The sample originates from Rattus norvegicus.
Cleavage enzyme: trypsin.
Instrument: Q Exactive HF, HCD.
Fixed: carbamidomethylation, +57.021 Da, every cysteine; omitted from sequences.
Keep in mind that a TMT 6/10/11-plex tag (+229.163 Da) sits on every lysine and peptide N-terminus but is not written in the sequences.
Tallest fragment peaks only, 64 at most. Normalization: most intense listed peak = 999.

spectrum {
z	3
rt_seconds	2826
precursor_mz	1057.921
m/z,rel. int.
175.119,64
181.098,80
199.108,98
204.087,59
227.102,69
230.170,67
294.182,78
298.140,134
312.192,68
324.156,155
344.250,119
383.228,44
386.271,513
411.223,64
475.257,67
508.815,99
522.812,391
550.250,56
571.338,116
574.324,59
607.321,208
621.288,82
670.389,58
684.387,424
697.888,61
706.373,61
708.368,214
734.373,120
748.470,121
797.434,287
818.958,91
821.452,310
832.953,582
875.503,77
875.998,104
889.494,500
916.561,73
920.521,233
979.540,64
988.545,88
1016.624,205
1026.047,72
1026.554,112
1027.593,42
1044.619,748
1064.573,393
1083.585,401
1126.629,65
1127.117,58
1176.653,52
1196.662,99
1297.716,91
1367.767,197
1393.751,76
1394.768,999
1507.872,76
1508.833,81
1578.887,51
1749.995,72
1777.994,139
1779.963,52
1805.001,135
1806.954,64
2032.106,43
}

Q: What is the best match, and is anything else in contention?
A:
- RPPPAPAQPPEPEALPTIYVITPTYAR, very high, 99%

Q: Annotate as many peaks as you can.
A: y1 +R 175.119; y5 607.321; y6 +T 708.368; y7 +I 821.452; y8 +V 920.521; y9 +Y 1083.585; y10 +I 1196.662; y11 +T 1297.716; y12 +P 1394.768; y12 2+ 697.888; y14 +AL 1578.887; y16 +PE 1805.001; y19 2+ +PPE 1064.573; y26 2+ 1393.751; b1 +R 386.271; b5 748.470; b7 +PA 916.561; b8 +Q 1044.619; b8 2+ 522.812; b9 2+ +P 571.338; b11 +PE 1367.767; b11 2+ 684.387; b13 2+ +PE 797.434; b14 2+ +A 832.953; b15 +L 1777.994; b15 2+ 889.494; b17 2+ +PT 988.545; b19 2+ +IY 1126.629; b8-NH3 1027.593; b17-H2O 2+ 979.540; a8 1016.624; a15 1749.995; internal-PT-H2O 181.098; internal-PT 199.108; internal-PE 227.102; internal-LPT-H2O 294.182; internal-PEA 298.140; internal-LPT 312.192; internal-PPE 324.156; internal-ALPT 383.228; internal-PEAL 411.223; internal-PTIY 475.257; internal-PPEPE 550.250; internal-PTIYV 574.324; internal-PPEPEA 621.288; cleaved tag 230.170

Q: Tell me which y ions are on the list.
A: y1, y5, y6, y7, y8, y9, y10, y11, y12, y14, y16, y19 and y26.

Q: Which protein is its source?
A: Galactosylgalactosylxylosylprotein 3-beta-glucuronosyltransferase (B3gat3, F7FLQ5), residues 60 to 86; it is shared, with other genes numbering 2.

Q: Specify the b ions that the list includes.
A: b1, b5, b7, b8, b9, b11, b13, b14, b15, b17 and b19.